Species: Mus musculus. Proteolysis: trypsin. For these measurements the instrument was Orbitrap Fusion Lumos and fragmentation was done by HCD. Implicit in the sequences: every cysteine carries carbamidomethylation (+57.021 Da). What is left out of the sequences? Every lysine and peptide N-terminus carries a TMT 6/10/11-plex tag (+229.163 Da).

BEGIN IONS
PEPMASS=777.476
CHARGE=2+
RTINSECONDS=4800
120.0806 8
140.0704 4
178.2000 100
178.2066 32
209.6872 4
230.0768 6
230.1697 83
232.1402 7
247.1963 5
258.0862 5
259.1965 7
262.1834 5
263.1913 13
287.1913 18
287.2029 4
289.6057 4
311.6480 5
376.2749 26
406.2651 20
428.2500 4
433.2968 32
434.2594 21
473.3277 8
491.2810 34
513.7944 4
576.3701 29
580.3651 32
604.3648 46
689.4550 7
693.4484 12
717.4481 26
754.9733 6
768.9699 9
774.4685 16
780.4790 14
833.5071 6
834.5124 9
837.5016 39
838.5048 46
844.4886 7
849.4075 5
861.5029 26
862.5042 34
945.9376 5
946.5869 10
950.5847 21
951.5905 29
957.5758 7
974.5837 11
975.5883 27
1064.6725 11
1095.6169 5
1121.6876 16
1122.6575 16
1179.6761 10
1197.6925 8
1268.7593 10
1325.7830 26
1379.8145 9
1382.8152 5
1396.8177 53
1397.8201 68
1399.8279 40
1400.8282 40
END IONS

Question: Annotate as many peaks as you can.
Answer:
376.2749: y1
433.2968: y2
580.3651: y3
693.4484: y4
780.4790: y5
837.5016: y6
950.5847: y7
287.1913: b1
434.2594: b2
491.2810: b3
604.3648: b4
717.4481: b5
774.4685: b6
861.5029: b7
974.5837: b8
259.1965: a1
406.2651: a2
576.3701: a4
689.4550: a5
833.5071: a7
946.5869: a8
120.0806: imm. F
230.1697: intact tag

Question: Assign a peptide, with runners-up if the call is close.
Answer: GFGLLGSIFGK (99%)

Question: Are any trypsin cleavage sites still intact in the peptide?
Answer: Count: 0.

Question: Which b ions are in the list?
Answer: b1, b2, b3, b4, b5, b6, b7 and b8.

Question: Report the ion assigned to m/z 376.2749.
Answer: Assignment for m/z 376.2749: y1, i.e. the last residue (K), charge 1+.

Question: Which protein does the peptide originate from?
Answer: Vitamin K epoxide reductase complex subunit 1-like protein 1 (Vkorc1l1, Q6TEK5), residues 69 to 79.